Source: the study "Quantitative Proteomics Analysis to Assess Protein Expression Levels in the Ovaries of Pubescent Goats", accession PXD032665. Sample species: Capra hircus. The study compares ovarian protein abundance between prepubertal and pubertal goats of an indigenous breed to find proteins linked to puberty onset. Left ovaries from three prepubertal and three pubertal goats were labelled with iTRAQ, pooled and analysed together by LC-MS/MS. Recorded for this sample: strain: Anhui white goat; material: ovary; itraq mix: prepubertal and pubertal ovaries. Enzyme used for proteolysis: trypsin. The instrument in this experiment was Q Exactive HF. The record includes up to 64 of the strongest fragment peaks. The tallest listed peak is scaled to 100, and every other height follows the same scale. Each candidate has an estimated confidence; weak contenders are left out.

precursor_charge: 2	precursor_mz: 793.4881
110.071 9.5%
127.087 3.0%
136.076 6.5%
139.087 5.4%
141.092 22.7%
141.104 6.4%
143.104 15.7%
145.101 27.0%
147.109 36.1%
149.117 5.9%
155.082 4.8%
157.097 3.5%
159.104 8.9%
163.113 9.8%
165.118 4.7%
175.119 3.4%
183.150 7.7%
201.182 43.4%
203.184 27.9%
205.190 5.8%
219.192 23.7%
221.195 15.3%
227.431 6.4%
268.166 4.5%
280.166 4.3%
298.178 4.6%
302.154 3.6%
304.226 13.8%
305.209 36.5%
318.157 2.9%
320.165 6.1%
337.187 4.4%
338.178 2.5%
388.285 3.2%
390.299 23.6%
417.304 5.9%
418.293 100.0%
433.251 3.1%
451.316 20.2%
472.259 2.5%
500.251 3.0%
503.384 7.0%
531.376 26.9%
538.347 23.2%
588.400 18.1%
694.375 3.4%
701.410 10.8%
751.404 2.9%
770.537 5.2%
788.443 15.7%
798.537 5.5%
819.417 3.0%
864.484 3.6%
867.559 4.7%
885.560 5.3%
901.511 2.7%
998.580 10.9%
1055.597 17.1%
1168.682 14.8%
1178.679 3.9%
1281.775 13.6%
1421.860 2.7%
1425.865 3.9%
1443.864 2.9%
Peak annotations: 418.293 is b1, 305.209 is whole tag, 531.376 is b2, 390.299 is a1, 538.347 is y2, 451.316 is y1, 588.400 is b3, 1055.597 is y7, 788.443 is y4, 1168.682 is y8, 998.580 is y6, 701.410 is y3, 503.384 is a2, 136.076 is immonium Y, 798.537 is b5, 885.560 is b6, 770.537 is a5, 155.082 is int. GP, 867.559 is b6-H2O, 268.166 is int. LGP, 127.087 is int. GP-CO
Peptide call: (itraq8)-ILGPLSYSK(itraq8), 99%
Formula: C60[13C]14H124N16[15N]2O19; Monoisotopic mass: 1584.9701 Da; Mass error: -5.3 ppm; Bonds covered: 7 of 8; Order taken from the database: P4-L5